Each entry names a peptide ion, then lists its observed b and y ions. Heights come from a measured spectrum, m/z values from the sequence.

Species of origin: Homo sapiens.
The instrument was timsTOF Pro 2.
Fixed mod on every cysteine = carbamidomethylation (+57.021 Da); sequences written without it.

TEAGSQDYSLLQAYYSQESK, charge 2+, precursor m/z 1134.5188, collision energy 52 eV
* 363.187 <100> y3
* 491.246 <50> y4
* 578.278 <41> y5
* 689.274 <42> b7
* 741.341 <91> y6
* 852.337 <34> b8
* 904.405 <51> y7
* 939.369 <24> b9
* 975.442 <73> y8
* 1052.453 <43> b10
* 1103.500 <82> y9
* 1165.537 <89> b11
* 1216.584 <75> y10
* 1293.596 <21> b12
* 1329.668 <24> y11
* 1364.633 <43> b13
* 1416.701 <34> y12
* 1579.764 <35> y13
* 1690.760 <33> b15

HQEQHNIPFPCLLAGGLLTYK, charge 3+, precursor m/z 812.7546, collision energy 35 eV
* 387.668 <88> b6++
* 411.224 <44> y3
* 444.210 <48> b7++
* 523.226 <37> b4
* 524.824 <60> y10++
* 566.270 <54> b9++
* 614.797 <14> b10++
* 637.392 <43> y5
* 653.365 <64> y12++
* 660.285 <20> b5
* 694.413 <10> y6
* 694.812 <100> b11++
* 751.354 <37> b12++
* 751.435 <46> y7
* 774.328 <43> b6
* 775.426 <36> y14++
* 807.896 <66> b13++
* 822.472 <49> y8
* 831.968 <91> y15++
* 843.414 <34> b14++
* 871.925 <59> b15++
* 887.412 <40> b7
* 900.436 <49> b16++
* 935.556 <25> y9
* 956.978 <48> b17++
* 1013.520 <37> b18++
* 1048.640 <29> y10
* 1131.533 <4> b9
* 1208.671 <15> y11
* 1305.724 <48> y12
* 1549.845 <12> y14

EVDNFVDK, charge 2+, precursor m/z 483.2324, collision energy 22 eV
* 229.118 <45> b2
* 262.140 <54> y2
* 361.208 <52> y3
* 508.277 <74> y4
* 605.257 <18> b5
* 622.320 <60> y5
* 737.346 <100> y6
* 836.415 <45> y7

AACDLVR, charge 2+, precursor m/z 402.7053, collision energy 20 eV
* 303.112 <19> b3
* 387.271 <31> y3
* 502.298 <16> y4
* 531.223 <19> b5
* 630.292 <30> b6
* 662.329 <100> y5
* 733.366 <28> y6

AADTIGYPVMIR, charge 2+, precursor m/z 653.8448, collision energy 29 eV
* 258.108 <27> b3
* 288.203 <23> y2
* 359.156 <30> b4
* 419.243 <21> y3
* 472.240 <14> b5
* 529.262 <28> b6
* 615.365 <57> y5
* 692.325 <15> b7
* 778.428 <7> y6
* 789.378 <4> b8
* 835.449 <100> y7
* 948.534 <15> y8
* 1049.581 <25> y9
* 1164.608 <21> y10

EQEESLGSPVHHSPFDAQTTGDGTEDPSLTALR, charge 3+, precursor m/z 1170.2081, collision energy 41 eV
* 258.108 <51> b2
* 716.310 <14> b6
* 757.457 <100> y7
* 773.331 <39> b7
* 866.921 <99> y17++
* 872.484 <45> y8
* 888.895 <47> b16++
* 924.435 <5> y18++
* 988.443 <59> b18++
* 1001.526 <14> y9
* 1046.495 <68> y20++
* 1090.011 <48> y21++
* 1102.574 <21> y10
* 1118.001 <52> b21++
* 1159.595 <34> y11
* 1175.515 <33> b22++
* 1204.025 <68> b23++
* 1274.622 <56> y12
* 1376.584 <72> b26++
* 1397.157 <70> y27++
* 1497.215 <37> y29++

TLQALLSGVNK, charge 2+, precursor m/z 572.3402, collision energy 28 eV
* 261.156 <34> y2
* 360.224 <21> y3
* 417.246 <7> y4
* 504.278 <17> y5
* 527.319 <59> b5
* 617.362 <15> y6
* 640.403 <40> b6
* 727.435 <27> b7
* 784.456 <100> b8
* 883.525 <73> b9

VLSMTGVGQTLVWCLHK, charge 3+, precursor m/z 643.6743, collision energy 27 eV
* 300.192 <100> b3
* 557.286 <28> y4
* 621.327 <52> y10++
* 670.861 <39> y11++
* 688.370 <33> b7
* 699.372 <44> y12++
* 743.366 <51> y5
* 749.895 <53> y13++
* 815.416 <49> y14++
* 842.434 <44> y6
* 858.932 <95> y15++
* 873.450 <50> b9
* 915.474 <90> y16++
* 955.518 <32> y7
* 974.498 <28> b10
* 1056.566 <42> y8
* 1184.625 <4> y9
* 1241.646 <35> y10

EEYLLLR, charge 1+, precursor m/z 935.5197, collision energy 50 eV
* 259.092 <52> b2
* 288.203 <83> y2
* 422.156 <98> b3
* 535.240 <100> b4
* 648.324 <71> b5